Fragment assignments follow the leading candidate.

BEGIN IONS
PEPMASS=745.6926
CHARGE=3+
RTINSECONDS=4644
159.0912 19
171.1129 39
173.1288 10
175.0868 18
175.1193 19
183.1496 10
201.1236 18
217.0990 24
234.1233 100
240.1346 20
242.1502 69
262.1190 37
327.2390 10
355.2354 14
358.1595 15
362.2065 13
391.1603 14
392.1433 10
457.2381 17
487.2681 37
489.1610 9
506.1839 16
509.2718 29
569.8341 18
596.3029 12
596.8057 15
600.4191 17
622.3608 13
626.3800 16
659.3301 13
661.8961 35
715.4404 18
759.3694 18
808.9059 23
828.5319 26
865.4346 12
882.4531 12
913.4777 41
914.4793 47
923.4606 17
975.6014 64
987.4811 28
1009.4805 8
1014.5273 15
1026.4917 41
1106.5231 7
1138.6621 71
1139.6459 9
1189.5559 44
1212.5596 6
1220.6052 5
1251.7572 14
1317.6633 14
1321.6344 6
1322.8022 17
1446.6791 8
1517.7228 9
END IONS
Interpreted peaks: 234.1233 a2, 262.1190 b2, 358.1595 internal EDI, 362.2065 y3, 391.1603 b3, 392.1433 internal FED, 489.1610 b4-NH3, 506.1839 b4, 509.2718 y4, 622.3608 y5, 659.3301 y11^2, 759.3694 y13^2, 808.9059 y14^2, 865.4346 y15^2, 882.4531 y7, 987.4811 y17^2, 1009.4805 y9-NH3, 1026.4917 y9, 1189.5559 y10, 1317.6633 y11, 1446.6791 y12, 1517.7228 y13
Candidate sequences:
  NFEDIVAEKYGSMEIFQSK	very strong, 99%
Molecular formula: C100H151N23O33S
Calculated mass: 2234.0565 Da
Explained intensity: 38%
Bond coverage: 13 of 18
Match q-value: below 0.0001
Protein match: CWF19-like protein 2 (Cwf19l2, Q8BG79)
Location: 246-264
Taxon: Mus musculus

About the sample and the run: The sample derives from Mus musculus. Sample conditions: material: nuclear extract; extract: GFP-trap immunoprecipitate. The digest was prepared with trypsin. The mass spectrometer used was Q Exactive HF-X, with HCD as the fragmentation method.